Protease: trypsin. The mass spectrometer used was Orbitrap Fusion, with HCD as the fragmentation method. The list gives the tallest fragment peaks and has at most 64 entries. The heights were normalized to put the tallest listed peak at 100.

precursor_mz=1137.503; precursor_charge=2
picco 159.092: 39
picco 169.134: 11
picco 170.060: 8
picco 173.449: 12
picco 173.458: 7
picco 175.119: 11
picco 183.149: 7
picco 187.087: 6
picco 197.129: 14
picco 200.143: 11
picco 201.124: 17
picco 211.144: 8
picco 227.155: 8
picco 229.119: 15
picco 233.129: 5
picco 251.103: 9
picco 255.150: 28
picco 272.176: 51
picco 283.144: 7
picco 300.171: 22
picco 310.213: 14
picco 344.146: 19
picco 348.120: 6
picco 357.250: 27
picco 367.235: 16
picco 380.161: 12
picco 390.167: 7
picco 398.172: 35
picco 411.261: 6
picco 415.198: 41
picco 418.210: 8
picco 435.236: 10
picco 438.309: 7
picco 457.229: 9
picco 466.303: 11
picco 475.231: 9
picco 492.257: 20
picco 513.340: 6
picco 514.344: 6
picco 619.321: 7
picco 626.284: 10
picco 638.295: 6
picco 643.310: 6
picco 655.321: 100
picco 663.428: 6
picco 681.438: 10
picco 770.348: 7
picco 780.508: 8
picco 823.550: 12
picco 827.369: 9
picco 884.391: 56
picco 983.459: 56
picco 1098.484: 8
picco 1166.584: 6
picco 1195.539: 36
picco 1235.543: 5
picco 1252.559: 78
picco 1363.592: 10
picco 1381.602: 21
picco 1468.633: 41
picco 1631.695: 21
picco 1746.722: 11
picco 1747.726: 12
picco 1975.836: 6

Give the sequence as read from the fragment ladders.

The uncharged mass of the precursor at m/z 1137.503 (2+) is 2272.991 Da.

y ladder, read from the C-terminal end, beginning with water plus a proton (19.018):
y1 175.119: +156.101 = R
y3 435.236: +260.117 = a gap that may be L/I + M(+15.99), or P + Y (this step gives no order)
y4 492.257: +57.021 = G
y5 655.321: +163.064 = Y
y6 770.348: +115.027 = D
y7 827.369: +57.021 = G
y8 884.391: +57.022 = G
y9 983.459: +99.068 = V
y10 1098.484: +115.025 = D
y11 1195.539: +97.055 = P
y12 1252.559: +57.020 = G
y13 1381.602: +129.043 = E
y14 1468.633: +87.031 = S
y15 1631.695: +163.062 = Y
y16 1746.722: +115.027 = D
From the final y ion to the whole peptide (MH+): 527.28 = a gap, not read here

Beginning at a proton (1.007), read the b ions from the N-terminus:
b2 300.171: +299.164 = a gap that may be L/I + W (this step gives no order)
b3 415.198: +115.027 = D
b5 643.310: +228.112 = a gap that may be D + L/I, or E + V, or M + P (this step gives no order)

From b 415.198, y 1746.722 and the neutral mass: 113.09 = L/I

These singly charged ions give only part of the sequence: [299.164 Da]DLDYSEGPDVGGDYG[260.117 Da]R. Mass does not tell L from I, so L stands for either.

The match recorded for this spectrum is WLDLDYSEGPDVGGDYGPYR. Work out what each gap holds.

299.164 Da is WL, whose residues add up to 299.163.
260.117 Da is PY, whose residues add up to 260.116.
The whole peptide comes to 2272.991 Da, against 2272.991 measured.

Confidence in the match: high, 99%
Labelled peaks: y1 at 175.119; y3 at 435.236; y4 at 492.257; y5 at 655.321; y6 at 770.348; y7 at 827.369; y8 at 884.391; y9 at 983.459; y10 at 1098.484; y11 at 1195.539; y12 at 1252.559; y13 at 1381.602; y14 at 1468.633; y15 at 1631.695; y16 at 1746.722; b2 at 300.171; b3 at 415.198; b5 at 643.310; y3-NH3 at 418.210; y4-NH3 at 475.231; y5-NH3 at 638.295; y12-NH3 at 1235.543; y13-H2O at 1363.592; a2 at 272.176; int(LD-CO) at 201.124; int(LD) at 229.119; int(YS) at 251.103; int(DLD) at 344.146; int(LDLD) at 457.229; imm W at 159.092; y16 iso1 at 1747.726